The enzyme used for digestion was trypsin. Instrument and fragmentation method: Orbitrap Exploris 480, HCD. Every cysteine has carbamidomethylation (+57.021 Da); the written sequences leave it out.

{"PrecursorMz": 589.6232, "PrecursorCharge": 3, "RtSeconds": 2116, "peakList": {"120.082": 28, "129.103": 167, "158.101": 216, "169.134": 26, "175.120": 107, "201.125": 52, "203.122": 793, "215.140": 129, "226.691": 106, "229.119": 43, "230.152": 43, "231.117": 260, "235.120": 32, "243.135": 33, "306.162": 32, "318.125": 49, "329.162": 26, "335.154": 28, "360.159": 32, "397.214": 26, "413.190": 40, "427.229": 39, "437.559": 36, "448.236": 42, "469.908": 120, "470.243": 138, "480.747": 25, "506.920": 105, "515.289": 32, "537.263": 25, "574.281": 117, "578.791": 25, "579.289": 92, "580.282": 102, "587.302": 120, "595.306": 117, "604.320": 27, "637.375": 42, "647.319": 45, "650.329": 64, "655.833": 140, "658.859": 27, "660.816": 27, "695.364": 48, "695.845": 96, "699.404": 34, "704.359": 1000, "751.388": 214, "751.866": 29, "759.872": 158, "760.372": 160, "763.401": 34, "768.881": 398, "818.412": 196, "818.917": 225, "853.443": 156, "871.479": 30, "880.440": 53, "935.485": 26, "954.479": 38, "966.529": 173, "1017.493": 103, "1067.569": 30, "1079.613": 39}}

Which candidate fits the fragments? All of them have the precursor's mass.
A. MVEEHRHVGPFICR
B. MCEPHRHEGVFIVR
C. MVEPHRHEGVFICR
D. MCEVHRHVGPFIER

Answer: C

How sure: almost certain
Interpreted peaks: immonium F = 120.08; y1 = 175.12; int(VE-CO) = 201.13; a2 = 203.12; int(VE) = 229.12; b2 = 231.12; int(PH) = 235.12; y2-NH3 = 318.13; y2 = 335.15; b3 = 360.16; y3 = 448.24; y11³⁺ = 469.91; y11³⁺+i = 470.24; y9-NH3²⁺ = 578.79; y9²⁺ = 587.30; y4 = 595.31; y10-NH3²⁺ = 647.32; y10²⁺ = 655.83; y11-H2O²⁺ = 695.36; y11-NH3²⁺ = 695.85; y11²⁺ = 704.36; y6 = 751.39; y12-H2O²⁺ = 759.87; y12-NH3²⁺ = 760.37; y12²⁺ = 768.88; y13²⁺ = 818.41; y13²⁺+i = 818.92; y7 = 880.44; y8 = 1017.49